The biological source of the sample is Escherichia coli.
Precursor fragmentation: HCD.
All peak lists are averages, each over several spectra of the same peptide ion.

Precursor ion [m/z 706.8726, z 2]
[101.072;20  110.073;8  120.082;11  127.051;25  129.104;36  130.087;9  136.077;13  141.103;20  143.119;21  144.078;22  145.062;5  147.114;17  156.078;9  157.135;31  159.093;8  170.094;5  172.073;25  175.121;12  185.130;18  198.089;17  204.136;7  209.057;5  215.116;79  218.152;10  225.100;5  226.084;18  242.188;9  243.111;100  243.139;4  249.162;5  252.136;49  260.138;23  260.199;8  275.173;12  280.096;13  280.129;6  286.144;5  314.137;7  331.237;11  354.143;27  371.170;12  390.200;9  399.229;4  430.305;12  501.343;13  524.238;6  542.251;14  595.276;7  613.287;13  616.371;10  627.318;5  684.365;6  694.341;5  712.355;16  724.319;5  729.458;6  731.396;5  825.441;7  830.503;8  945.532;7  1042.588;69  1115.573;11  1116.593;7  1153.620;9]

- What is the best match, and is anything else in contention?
  (+57.02)-NAQPDTLDAVLAK (firm)

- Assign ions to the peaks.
    147.114 y1
  218.152 y2
  331.237 y3
  430.305 y4
  501.343 y5
  616.371 y6
  729.458 y7
  830.503 y8
  945.532 y9
  1042.588 y10
  172.073 b1
  243.111 b2
  371.170 b3
  129.104 y1-H2O
  130.087 y1-NH3
  1153.620 y11-NH3
  225.100 b2-H2O
  226.084 b2-NH3
  354.143 b3-NH3
  144.078 a1
  215.116 a2
  157.135 internal LA-CO
  185.130 internal LA
  286.144 internal DAV
  314.137 internal PDT
  399.229 internal LDAV
  542.251 internal PDTLD
  613.287 internal PDTLDA
  101.072 immonium Q

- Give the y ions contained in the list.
  y1, y2, y3, y4, y5, y6, y7, y8, y9 and y10.

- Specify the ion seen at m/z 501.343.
  Assignment for m/z 501.343: y5, i.e. the last 5 residues (AVLAK), charge 1+.

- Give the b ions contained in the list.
  b1, b2 and b3.